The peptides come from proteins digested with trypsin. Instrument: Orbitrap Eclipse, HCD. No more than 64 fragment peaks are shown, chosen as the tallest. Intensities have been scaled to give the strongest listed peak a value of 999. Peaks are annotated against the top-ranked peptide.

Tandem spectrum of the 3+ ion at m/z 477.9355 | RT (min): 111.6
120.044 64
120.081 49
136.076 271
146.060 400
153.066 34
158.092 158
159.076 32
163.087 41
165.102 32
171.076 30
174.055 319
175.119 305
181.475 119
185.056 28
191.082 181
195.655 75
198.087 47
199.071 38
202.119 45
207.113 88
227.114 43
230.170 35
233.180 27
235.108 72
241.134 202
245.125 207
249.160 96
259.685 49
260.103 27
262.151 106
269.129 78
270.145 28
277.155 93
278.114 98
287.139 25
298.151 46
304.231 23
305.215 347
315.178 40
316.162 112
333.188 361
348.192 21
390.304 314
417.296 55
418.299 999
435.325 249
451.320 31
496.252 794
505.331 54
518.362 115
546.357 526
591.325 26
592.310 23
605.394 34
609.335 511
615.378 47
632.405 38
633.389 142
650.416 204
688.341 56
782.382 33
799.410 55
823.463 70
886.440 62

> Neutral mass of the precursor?
1430.785 Da, calculated as (m/z − 1.00728) × 3.

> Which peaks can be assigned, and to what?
{"175.12": "y1+", "262.15": "y2+", "333.19": "y3+", "496.25": "y4+", "609.34": "y5+", "799.41": "y6+", "886.44": "y7+", "418.30": "b1+", "546.36": "b2+", "633.39": "b3+", "823.46": "b4+", "158.09": "y1-NH3+", "245.13": "y2-NH3+", "315.18": "y3-H2O+", "316.16": "y3-NH3+", "591.33": "y5-H2O+", "592.31": "y5-NH3+", "782.38": "y6-NH3+", "615.38": "b3-H2O+", "390.30": "a1+", "518.36": "a2+", "605.39": "a3+", "159.08": "internal-AS", "207.11": "internal-YA-CO", "235.11": "internal-YA", "249.16": "internal-LY-CO", "260.10": "internal-SW[Trp->Kynurenin]-H2O", "277.16": "internal-LY", "278.11": "internal-SW[Trp->Kynurenin]", "348.19": "internal-LYA", "136.08": "imm(Y)", "305.22": "whole tag"}

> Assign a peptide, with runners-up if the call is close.
[TMTpro]-LQSW[Trp->Kynurenin]LYASR - 0.90